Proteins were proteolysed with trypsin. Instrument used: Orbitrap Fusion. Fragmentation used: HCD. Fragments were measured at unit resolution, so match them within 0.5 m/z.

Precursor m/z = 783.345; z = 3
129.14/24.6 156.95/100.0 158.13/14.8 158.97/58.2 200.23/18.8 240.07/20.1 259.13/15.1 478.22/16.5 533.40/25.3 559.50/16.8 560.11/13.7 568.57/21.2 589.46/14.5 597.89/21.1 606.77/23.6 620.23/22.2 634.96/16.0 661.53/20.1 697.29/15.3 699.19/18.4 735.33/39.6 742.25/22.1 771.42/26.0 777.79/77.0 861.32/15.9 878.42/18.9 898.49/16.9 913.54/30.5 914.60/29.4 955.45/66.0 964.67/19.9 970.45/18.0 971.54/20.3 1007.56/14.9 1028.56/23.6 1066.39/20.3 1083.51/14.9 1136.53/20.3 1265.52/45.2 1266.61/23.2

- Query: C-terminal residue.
  K = lysine.

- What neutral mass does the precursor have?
  Computed: 2347.013 Da. Method: (m/z − 1.00728) × 3.

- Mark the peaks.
  - 533.40: y4
- 620.23: y5
- 735.33: y6
- 898.49: y7
- 955.45: y8
- 478.22: y8 2+
- 1083.51: y9
- 606.77: y10 2+
- 878.42: b7
- 1007.56: b8
- 1136.53: b9
- 568.57: b9 2+
- 1265.52: b10
- 697.29: b11 2+
- 129.14: y1-H2O
- 259.13: y2-NH3
- 597.89: y10-H2O 2+
- 861.32: b7-NH3
- 200.23: a2
- 1266.61: b10 isotope

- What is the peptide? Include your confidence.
    QVTRDYDEEEQGYDSEKEK (confidence 99%)

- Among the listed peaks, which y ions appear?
  y4, y5, y6, y7, y8, y9 and y10.

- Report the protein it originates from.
  Serine and arginine-rich splicing factor 11 (Srsf11, E9Q6E5), residues 448 to 466.